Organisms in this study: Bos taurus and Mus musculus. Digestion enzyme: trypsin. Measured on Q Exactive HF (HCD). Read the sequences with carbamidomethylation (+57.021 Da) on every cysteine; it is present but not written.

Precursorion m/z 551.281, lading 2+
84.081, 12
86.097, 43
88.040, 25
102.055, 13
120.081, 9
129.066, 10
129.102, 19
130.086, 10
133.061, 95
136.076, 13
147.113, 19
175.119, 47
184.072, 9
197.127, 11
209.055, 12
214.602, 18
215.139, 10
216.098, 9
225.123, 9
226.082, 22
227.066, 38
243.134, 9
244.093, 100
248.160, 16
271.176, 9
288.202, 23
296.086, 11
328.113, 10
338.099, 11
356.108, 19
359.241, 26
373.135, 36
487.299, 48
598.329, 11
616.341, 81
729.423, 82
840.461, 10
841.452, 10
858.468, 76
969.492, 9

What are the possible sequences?
DQELEQALR
Confidence: 0.99
Also possible: none in contention

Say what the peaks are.
86.10 = immonium L/I; 88.04 = a1+; 102.06 = immonium E; 175.12 = y1+; 215.14 = internal-EL-CO; 216.10 = a2+; 225.12 = internal-EL-H2O; 226.08 = b2-H2O+; 227.07 = b2-NH3+; 243.13 = internal-EL; 244.09 = b2+; 271.18 = y2-NH3+; 288.20 = y2+; 356.11 = b3-NH3+; 359.24 = y3+; 373.14 = b3+; 487.30 = y4+; 598.33 = y5-H2O+; 616.34 = y5+; 729.42 = y6+; 840.46 = y7-H2O+; 858.47 = y7+; 969.49 = y8-NH3+

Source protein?
Rootletin (Crocc, Q8CJ40, Mus musculus), residues 848 to 856.